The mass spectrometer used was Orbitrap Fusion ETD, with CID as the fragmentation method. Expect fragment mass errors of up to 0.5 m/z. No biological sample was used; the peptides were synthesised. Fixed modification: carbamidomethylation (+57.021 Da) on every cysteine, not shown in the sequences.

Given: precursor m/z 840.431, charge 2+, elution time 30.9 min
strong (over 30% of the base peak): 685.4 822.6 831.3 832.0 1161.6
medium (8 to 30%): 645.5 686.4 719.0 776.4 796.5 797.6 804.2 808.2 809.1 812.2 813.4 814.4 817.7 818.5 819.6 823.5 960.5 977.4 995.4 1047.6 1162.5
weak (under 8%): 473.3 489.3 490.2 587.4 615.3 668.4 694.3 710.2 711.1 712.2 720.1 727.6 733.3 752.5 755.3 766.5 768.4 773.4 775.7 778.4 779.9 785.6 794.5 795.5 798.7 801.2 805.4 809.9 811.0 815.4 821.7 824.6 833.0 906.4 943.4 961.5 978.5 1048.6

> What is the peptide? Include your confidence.
ENFKNSFQPVNSLR
Assignment confidence: very strong, 99%
Lower-ranked matches: n/a

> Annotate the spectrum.
y4	489.3
b5-H2O	615.3
y11(2+)	645.5
y6-NH3	668.4
y6	685.4
y6 iso1	686.4
y12(2+)	719.0
y7-NH3	796.5
y7	813.4
y7 iso1	814.4
prec-H2O(2+)	831.3
y8	960.5
y8 iso1	961.5
b8-H2O	977.4
b8	995.4
y9	1047.6
y9 iso1	1048.6
y10	1161.6
y10 iso1	1162.5

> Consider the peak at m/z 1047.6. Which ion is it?
At m/z 1047.6 the ion is y9, which denotes the last 9 residues (SFQPVNSLR), charge 1+.

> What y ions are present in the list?
y4, y6, y7, y8, y9, y10, y11 and y12.

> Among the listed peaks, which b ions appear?
b8.